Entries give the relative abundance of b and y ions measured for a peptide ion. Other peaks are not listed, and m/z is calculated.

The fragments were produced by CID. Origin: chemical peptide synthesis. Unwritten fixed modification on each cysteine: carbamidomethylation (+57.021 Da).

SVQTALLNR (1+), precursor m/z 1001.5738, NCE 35
289.162 → 178 y2
315.166 → 1242 b3
402.246 → 2462 y3
416.214 → 1933 b4
487.251 → 5073 b5
515.330 → 5829 y4
586.367 → 7797 y5
600.335 → 9999 b6
687.415 → 5810 y6
713.419 → 5371 b7
815.473 → 3051 y7
827.462 → 2132 b8
914.542 → 945 y8

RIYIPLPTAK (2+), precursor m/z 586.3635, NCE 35
218.150 → 525 y2
265.171 → 9 y5^2+
270.192 → 235 b2
313.697 → 3 y6^2+
319.198 → 218 y3
322.200 → 303 b5^2+
370.239 → 9 y7^2+
378.742 → 86 b6^2+
416.250 → 3523 y4
427.268 → 147 b7^2+
433.256 → 218 b3
477.792 → 208 b8^2+
508.313 → 5 y9^2+
513.311 → 68 b9^2+
529.334 → 272 y5
546.340 → 2744 b4
626.387 → 1665 y6
643.393 → 218 b5
739.471 → 381 y7
756.477 → 9999 b6
853.529 → 89 b7
902.535 → 168 y8
954.577 → 1351 b8
1015.619 → 398 y9
1025.614 → 1810 b9

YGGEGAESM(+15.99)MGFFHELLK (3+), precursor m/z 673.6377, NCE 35
221.092 → 865 b2
260.197 → 211 y2
278.114 → 662 b3
320.195 → 116 y5^2+
373.281 → 365 y3
393.729 → 271 y6^2+
407.156 → 1247 b4
464.178 → 351 b5
502.324 → 697 y4
535.215 → 621 b6
561.294 → 3586 y9^2+
634.812 → 1044 y10^2+
639.382 → 1765 y5
678.328 → 225 y11^2+
742.849 → 2341 y12^2+
751.289 → 270 b8
759.295 → 442 b14^2+
778.368 → 2059 y13^2+
786.451 → 726 y6
806.879 → 9999 y14^2+
823.816 → 684 b15^2+
871.400 → 1003 y15^2+
880.358 → 665 b16^2+
898.325 → 5737 b9
899.911 → 5161 y16^2+
928.421 → 5327 y17^2+
933.519 → 580 y7
936.900 → 402 b17^2+
990.541 → 643 y8
1029.365 → 219 b10
1086.387 → 423 b11
1121.581 → 200 y9
1233.455 → 36 b12
1355.649 → 63 y11

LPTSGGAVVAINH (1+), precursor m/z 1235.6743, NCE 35
383.204 → 407 y3
454.241 → 1465 y4
456.245 → 27 b5
513.267 → 61 b6
553.309 → 2954 y5
584.304 → 1473 b7
652.378 → 1571 y6
683.372 → 3127 b8
723.415 → 816 y7
780.436 → 1787 y8
782.441 → 4619 b9
837.458 → 1514 y9
853.478 → 9745 b10
924.490 → 4260 y10
966.562 → 9999 b11
1025.537 → 8647 y11
1080.605 → 9218 b12
1122.590 → 1527 y12

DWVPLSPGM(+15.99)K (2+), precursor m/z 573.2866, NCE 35
268.131 → 4 y5^2+
302.114 → 3457 b2
351.170 → 3 y3
373.199 → 453 y7^2+
401.182 → 4050 b3
422.733 → 390 y8^2+
448.222 → 366 y4
498.235 → 68 b4
515.773 → 19 y9^2+
535.254 → 364 y5
611.319 → 201 b5
648.339 → 80 y6
698.351 → 262 b6
745.391 → 9999 y7
795.404 → 4 b7
844.460 → 966 y8
999.460 → 40 b9

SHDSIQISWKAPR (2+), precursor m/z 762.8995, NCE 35
225.098 → 583 b2
272.172 → 1041 y2
340.125 → 1416 b3
343.209 → 1896 y3
391.196 → 261 b7^2+
427.157 → 3986 b4
429.253 → 154 y7^2+
471.304 → 1058 y4
493.283 → 148 y8^2+
540.241 → 1639 b5
549.825 → 152 y9^2+
593.341 → 1023 y10^2+
627.317 → 608 b11^2+
650.854 → 2210 y11^2+
657.383 → 1711 y5
668.300 → 1800 b6
675.844 → 148 b12^2+
719.383 → 2483 y12^2+
744.415 → 9999 y6
781.384 → 1653 b7
857.499 → 3061 y7
868.416 → 660 b8
985.558 → 5595 y8
1054.495 → 875 b9
1098.642 → 1076 y9
1182.590 → 1631 b10
1185.674 → 2844 y10
1253.627 → 771 b11
1300.701 → 2451 y11
1350.680 → 503 b12

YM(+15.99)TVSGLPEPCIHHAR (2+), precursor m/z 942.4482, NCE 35
383.215 → 810 y3
510.246 → 190 y8^2+
520.274 → 1450 y4
633.358 → 332 y5
643.825 → 443 y11^2+
655.276 → 164 b6
687.341 → 576 y12^2+
768.360 → 1004 b7
819.874 → 467 b14^2+
855.392 → 572 b15^2+
860.917 → 814 y15^2+
865.412 → 767 b8
890.441 → 4294 y7
994.455 → 212 b9
1019.484 → 313 y8
1116.537 → 9999 y9
1229.621 → 614 y10
1286.642 → 1235 y11
1364.622 → 445 b12
1373.674 → 2386 y12
1501.681 → 421 b13
1573.790 → 255 y14
1709.777 → 184 b15

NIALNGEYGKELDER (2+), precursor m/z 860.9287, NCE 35
299.171 → 2536 b3
304.162 → 7924 y2
412.255 → 457 b4
419.188 → 1177 y3
505.251 → 59 y8^2+
526.298 → 498 b5
532.273 → 2038 y4
583.320 → 290 b6
595.296 → 137 b11^2+
598.283 → 316 y10^2+
651.838 → 157 b12^2+
655.305 → 950 y11^2+
661.315 → 3884 y5
709.352 → 127 b13^2+
711.847 → 3259 y12^2+
712.362 → 3259 b7
747.365 → 9438 y13^2+
789.410 → 1200 y6
803.907 → 1792 y14^2+
846.432 → 4885 y7
875.426 → 444 b8
932.447 → 158 b9
1009.495 → 5541 y8
1060.542 → 591 b10
1138.537 → 1257 y9
1189.585 → 1041 b11
1195.559 → 6069 y10
1302.669 → 782 b12
1309.602 → 6977 y11
1417.696 → 9999 b13
1422.686 → 2741 y12
1493.723 → 2418 y13
1546.738 → 1044 b14
1606.807 → 14 y14